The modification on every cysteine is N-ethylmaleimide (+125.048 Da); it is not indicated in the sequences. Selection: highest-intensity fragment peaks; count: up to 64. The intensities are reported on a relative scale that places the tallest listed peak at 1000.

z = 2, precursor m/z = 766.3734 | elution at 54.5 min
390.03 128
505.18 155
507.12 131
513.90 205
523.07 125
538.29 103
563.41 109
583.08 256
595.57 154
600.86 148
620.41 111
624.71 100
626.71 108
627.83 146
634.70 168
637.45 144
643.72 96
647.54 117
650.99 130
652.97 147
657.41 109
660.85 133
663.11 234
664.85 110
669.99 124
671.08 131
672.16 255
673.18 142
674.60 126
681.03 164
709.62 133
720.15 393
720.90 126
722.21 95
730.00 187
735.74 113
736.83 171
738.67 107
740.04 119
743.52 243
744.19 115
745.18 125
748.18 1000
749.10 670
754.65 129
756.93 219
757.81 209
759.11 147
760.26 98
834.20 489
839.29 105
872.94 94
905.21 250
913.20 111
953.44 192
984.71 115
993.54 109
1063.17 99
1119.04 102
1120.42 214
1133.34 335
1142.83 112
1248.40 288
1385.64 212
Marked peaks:
- y(5), 505.18
- y(7), 663.11
- y(8), 720.15
- y(9), 834.20
- y(10), 905.21
- y(11), 1133.34
- y(12), 1248.40
- y(12)^2, 624.71
- y(14)^2, 709.62
- b(14), 1385.64
Interpretation: IGLDCANGSASSIAK
Chance of being right: 0.99
Chemical formula: C63H106N18O24S | Monoisotopic mass: 1530.7348 Da | Bond coverage: 9 of 14 | Residues the ladder does not order: G2-L3, S9-A10, S11-A14

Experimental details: Proteins were cut into peptides with trypsin. Recorded with CID fragmentation (instrument: Orbitrap Fusion Lumos). Fragment tolerance: 0.5 m/z.